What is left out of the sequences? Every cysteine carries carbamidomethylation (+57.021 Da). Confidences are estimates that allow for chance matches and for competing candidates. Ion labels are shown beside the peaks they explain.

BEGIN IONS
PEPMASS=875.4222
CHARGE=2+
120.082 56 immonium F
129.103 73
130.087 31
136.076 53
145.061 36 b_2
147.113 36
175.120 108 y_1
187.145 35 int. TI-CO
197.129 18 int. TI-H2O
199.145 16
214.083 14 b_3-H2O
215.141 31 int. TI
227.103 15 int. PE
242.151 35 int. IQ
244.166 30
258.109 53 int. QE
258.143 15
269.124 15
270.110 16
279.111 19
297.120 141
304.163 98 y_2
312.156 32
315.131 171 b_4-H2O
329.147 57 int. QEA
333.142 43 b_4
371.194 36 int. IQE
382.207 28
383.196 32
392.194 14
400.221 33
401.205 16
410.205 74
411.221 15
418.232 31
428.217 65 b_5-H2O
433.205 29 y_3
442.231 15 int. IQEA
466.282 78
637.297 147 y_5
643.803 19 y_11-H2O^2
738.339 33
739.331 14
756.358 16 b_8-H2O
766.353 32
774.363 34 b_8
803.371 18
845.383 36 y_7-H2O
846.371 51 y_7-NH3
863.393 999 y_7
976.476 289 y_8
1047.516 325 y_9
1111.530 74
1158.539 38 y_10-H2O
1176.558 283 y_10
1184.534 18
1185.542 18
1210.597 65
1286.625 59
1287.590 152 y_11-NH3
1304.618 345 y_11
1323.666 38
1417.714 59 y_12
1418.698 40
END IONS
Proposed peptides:
* GSSTIQEALPEGFEER (confidence 99%)
Mods: none; Molecular formula: C74H116N20O29; Monoisotopic mass: 1748.8217 Da; Precursor error: +4.6 ppm; Explained intensity: 75%; Backbone bonds with an ion: 11 of 15; Neutral mass: 1748.830 Da

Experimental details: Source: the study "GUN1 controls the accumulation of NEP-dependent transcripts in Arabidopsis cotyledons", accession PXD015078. Organism(s): Arabidopsis thaliana. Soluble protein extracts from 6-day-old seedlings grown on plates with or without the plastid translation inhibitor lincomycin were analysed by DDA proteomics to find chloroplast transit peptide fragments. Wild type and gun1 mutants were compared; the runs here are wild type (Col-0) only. Protease for the digest: trypsin. Mass spectrometer: Q Exactive.